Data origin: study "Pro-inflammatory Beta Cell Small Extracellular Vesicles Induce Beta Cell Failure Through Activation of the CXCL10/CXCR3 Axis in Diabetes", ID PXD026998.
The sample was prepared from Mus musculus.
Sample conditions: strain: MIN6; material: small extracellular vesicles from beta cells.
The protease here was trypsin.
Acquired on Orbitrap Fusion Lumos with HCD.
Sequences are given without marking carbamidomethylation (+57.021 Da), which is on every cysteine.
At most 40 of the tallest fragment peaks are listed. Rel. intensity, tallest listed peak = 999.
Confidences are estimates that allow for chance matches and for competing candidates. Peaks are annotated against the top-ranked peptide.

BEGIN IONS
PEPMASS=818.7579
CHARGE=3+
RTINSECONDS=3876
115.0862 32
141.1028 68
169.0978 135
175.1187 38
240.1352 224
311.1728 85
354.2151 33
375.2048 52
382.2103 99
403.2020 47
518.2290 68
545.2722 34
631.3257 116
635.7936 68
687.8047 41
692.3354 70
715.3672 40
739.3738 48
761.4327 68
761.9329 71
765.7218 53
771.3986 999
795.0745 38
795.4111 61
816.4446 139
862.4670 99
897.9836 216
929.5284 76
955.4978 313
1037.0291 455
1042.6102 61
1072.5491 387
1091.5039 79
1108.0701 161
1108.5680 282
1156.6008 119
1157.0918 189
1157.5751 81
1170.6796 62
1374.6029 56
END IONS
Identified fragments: 175.1187 (y1); 631.3257 (y5); 816.4446 (y7); 929.5284 (y8); 1042.6102 (y9); 1170.6796 (y10); 761.4327 (y13++); 862.4670 (y15++); 897.9836 (y16++); 955.4978 (y17++); 1037.0291 (y18++); 1072.5491 (y19++); 1108.0701 (y20++); 1156.6008 (y21++); 771.3986 (y21+++); 795.0745 (y22+++); 240.1352 (b3); 311.1728 (b4); 382.2103 (b5); 545.2722 (b6); 115.0862 (a2); 354.2151 (a5); 141.1028 (internal AP-CO); 169.0978 (internal AP); 403.2020 (internal PAAY); 518.2290 (internal PAAYD); 761.9329 (y13++ isotope); 795.4111 (y22+++ isotope); 1108.5680 (y20++ isotope)
Putative peptide: AAPAAYDASDTHLQILGKPVMER (very strong, 99%)
Mods: none; Chemical formula: C107H172N30O34S; Theoretical neutral mass: 2453.2373 Da; Mass error: +5.9 ppm; Bonds covered: 15 of 22; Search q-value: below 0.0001; Taxon: Mus musculus; Stretches of unproven order: S9-D10, T11-L13, G17-K18, P19-E22